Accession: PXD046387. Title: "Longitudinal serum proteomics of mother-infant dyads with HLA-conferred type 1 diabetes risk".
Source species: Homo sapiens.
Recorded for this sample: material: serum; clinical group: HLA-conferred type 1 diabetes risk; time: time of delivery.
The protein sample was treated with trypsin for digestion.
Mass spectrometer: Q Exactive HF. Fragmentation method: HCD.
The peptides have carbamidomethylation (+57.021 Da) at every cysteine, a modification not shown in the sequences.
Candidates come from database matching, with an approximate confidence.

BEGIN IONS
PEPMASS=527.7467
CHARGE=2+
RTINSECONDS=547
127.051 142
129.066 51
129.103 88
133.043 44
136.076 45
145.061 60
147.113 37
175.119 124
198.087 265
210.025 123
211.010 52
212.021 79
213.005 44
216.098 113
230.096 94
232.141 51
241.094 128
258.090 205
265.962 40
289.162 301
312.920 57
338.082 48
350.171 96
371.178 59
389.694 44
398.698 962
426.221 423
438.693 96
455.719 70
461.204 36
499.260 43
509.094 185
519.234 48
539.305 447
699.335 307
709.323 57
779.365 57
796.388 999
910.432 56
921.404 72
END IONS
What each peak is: 175.119 = y_1 +R | 232.141 = y_2 +G | 289.162 = y_3 +G | 426.221 = y_4 +H | 539.305 = y_5 +L | 699.335 = y_6 +C | 350.171 = y_6++ | 796.388 = y_7 +P | 398.698 = y_7++ | 910.432 = y_8 +N | 455.719 = y_8++ | 145.061 = b_1 +(+43.01)-T | 779.365 = y_7-NH3 | 241.094 = b_2-H2O | 519.234 = parent-NH3++ | 230.096 = int PC-CO | 258.090 = int PC | 133.043 = immonium C(cam)
Hits: {"(+43.01)-TNPCLHGGR": 0.90}
Molecular formula: C41H67N17O14S | Precursor mass error: +1.4 ppm | Source protein: Coagulation factor XII (F12, P00748) | Species: Homo sapiens | Measured neutral mass: 1053.479 Da | Order not fixed by the main ion series: none